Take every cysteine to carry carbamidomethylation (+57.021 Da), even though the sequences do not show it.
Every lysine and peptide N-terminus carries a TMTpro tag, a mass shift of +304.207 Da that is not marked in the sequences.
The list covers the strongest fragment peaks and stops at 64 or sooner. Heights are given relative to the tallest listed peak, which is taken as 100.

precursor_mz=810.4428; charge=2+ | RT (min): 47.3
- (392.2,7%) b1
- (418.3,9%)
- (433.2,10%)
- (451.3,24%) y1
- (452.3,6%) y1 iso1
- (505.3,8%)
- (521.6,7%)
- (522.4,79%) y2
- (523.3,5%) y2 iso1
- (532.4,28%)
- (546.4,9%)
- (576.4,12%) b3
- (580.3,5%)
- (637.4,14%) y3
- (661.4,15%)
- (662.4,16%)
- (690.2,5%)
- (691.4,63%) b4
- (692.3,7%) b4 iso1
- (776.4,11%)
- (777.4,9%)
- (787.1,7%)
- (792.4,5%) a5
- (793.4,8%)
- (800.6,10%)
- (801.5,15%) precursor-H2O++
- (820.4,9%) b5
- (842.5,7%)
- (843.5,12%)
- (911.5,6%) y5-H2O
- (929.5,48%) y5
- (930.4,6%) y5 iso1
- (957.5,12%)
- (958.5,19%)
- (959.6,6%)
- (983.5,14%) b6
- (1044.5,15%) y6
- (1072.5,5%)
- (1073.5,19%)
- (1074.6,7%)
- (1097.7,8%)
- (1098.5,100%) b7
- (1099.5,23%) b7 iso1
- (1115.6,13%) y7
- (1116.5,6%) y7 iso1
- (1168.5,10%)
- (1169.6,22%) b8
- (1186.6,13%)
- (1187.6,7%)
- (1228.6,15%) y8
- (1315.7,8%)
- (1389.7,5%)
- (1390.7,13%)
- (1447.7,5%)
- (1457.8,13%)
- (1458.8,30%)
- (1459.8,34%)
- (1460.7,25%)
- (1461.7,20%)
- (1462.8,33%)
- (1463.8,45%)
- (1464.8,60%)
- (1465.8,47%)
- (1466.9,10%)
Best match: SLADEYDAK
ID confidence: almost certain
Close rivals: none
PTMs: only the fixed ones
Elemental formula: C59[13C]14H116N12[15N]4O24
Calculated monoisotopic mass: 1618.8699 Da
Matched intensity: 45%
Backbone bonds with an ion: 8 of 8
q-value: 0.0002
Protein match: Cone cGMP-specific 3',5'-cyclic phosphodiesterase subunit alpha' (PDE6C, P51160)
Species: Homo sapiens
Neutral mass: 1618.871 Da

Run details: This sample is of Homo sapiens origin. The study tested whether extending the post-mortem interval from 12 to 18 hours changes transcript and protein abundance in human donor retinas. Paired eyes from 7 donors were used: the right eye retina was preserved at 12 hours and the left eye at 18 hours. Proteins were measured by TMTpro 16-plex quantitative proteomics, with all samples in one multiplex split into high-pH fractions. Conditions of this sample: material: retina (macular punch inferior to fovea); mixed in multiplex: post-mortem interval 12 h and 18 h, 7 donors; fraction: high pH fraction 21% acetonitrile. Peptides were produced with trypsin as the protease. The spectra come from Orbitrap Eclipse, and fragmentation was by CID. Fragments were measured at unit resolution, so match them within 0.5 m/z.